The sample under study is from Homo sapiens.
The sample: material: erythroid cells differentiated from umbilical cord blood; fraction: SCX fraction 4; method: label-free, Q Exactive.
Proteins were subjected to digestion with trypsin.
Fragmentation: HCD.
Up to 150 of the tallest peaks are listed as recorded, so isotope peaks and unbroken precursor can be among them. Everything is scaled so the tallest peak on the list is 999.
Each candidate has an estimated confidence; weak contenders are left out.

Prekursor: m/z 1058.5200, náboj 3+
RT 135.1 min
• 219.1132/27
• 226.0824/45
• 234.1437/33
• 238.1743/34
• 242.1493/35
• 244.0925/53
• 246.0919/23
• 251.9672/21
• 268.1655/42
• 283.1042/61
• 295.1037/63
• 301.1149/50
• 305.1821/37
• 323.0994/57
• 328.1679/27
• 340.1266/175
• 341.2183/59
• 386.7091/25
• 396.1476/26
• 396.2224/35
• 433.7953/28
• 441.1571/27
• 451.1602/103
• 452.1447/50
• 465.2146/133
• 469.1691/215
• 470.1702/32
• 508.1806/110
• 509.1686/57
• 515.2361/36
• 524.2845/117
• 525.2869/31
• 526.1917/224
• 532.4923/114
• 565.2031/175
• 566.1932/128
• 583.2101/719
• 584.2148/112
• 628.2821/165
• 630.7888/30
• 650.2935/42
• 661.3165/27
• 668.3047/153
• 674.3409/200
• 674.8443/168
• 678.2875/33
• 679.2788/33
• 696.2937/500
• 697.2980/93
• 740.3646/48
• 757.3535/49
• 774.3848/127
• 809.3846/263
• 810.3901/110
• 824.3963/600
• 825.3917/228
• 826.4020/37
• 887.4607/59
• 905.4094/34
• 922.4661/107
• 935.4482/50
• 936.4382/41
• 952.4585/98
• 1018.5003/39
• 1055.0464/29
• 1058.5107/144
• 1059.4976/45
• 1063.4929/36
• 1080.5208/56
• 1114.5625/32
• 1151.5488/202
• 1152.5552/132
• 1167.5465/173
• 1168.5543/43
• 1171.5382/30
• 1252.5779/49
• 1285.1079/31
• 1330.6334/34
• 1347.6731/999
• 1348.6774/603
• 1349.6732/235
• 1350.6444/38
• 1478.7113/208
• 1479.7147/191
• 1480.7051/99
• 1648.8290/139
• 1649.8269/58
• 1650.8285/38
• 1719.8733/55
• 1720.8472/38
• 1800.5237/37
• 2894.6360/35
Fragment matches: y2+ = 234.1437 | y3+ = 305.1821 | y4+ = 465.2146 | y5+ = 628.2821 | y7+ = 824.3963 | y8+ = 952.4585 | y9+ = 1080.5208 | y10+ = 1151.5488 | y12+ = 1347.6731 | y12++ = 674.3409 | y13+ = 1478.7113 | y15+ = 1648.8290 | y16+ = 1719.8733 | b2+ = 226.0824 | b3+ = 283.1042 | b4+ = 340.1266 | b5+ = 469.1691 | b6+ = 526.1917 | b7+ = 583.2101 | b8+ = 696.2937 | b9+ = 809.3846 | b10+ = 922.4661 | b12+ = 1167.5465 | y9-NH3+ = 1063.4929 | y12-NH3+ = 1330.6334 | b4-NH3+ = 323.0994 | b5-H2O+ = 451.1602 | b5-NH3+ = 452.1447 | b6-H2O+ = 508.1806 | b6-NH3+ = 509.1686 | b7-H2O+ = 565.2031 | b7-NH3+ = 566.1932 | b8-H2O+ = 678.2875 | b8-NH3+ = 679.2788 | b11-H2O+ = 1018.5003 | a8+ = 668.3047 | int. LAG = 242.1493 | int. GGE = 244.0925 | int. NM = 246.0919 | int. PVA = 268.1655 | int. GGEG = 301.1149 | int. MPV = 328.1679 | int. IIN = 341.2183 | int. PVAQ = 396.2224 | int. PVAQQ = 524.2845 | b5+ iso1 = 470.1702 | int. PVAQQ iso1 = 525.2869 | b7+ iso1 = 584.2148 | y12++ iso1 = 674.8443 | b8+ iso1 = 697.2980 | b9+ iso1 = 810.3901 | y10+ iso1 = 1152.5552 | b12+ iso1 = 1168.5543 | y12+ iso1 = 1348.6774 | y12+ iso2 = 1349.6732 | y13+ iso1 = 1479.7147 | y15+ iso1 = 1649.8269 | y15+ iso2 = 1650.8285
First choice: (pyro)-QNGGEGGIIINMSSLAGLMPVAQQPVYC(cam)ASK (0.99)
Mods: cyclisation to pyroglutamate on the N-terminus and carbamidomethylation on C28
Precursor mass error: +0.8 ppm
Intensity explained: 83%
Source protein: 15-hydroxyprostaglandin dehydrogenase [NAD(+)] (HPGD, P15428)
Neutral mass: 3172.538 Da